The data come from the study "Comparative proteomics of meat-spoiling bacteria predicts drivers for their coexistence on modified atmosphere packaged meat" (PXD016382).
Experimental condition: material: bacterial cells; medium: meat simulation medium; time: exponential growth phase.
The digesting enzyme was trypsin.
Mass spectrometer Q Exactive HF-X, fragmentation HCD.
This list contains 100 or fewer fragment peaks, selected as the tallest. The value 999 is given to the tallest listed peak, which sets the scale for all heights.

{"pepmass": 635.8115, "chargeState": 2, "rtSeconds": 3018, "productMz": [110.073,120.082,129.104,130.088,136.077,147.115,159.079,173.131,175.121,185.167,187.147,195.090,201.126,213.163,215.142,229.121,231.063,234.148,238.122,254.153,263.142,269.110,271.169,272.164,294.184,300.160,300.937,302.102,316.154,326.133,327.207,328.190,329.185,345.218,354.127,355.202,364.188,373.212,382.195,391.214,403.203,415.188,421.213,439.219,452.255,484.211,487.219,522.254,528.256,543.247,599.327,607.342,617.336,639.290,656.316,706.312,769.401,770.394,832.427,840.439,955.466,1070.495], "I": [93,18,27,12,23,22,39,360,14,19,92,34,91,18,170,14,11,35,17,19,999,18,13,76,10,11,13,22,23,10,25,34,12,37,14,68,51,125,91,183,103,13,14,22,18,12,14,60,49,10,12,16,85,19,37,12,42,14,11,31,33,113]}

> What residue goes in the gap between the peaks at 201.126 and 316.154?
The separation is 115.028, consistent with aspartate (D) at residue mass 115.027.

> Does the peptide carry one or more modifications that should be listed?
No reportable modification.

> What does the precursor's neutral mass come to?
By the relation M = (m/z − 1.00728) × 2, M is 1269.608 Da.

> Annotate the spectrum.
129.104 -> y1-H2O; 130.088 -> y1-NH3; 136.077 -> imm Y; 147.115 -> y1; 173.131 -> a2; 201.126 -> b2; 234.148 -> y2; 300.160 -> internal-DAL; 302.102 -> internal-DDA; 316.154 -> b3; 415.188 -> internal-LDDA; 484.211 -> b5-H2O; 528.256 -> y4; 639.290 -> y5-NH3; 656.316 -> y5; 769.401 -> y6; 840.439 -> y7; 955.466 -> y8; 1070.495 -> y9

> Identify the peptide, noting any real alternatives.
SLDDALQYMSK
Certainty: very high, 99%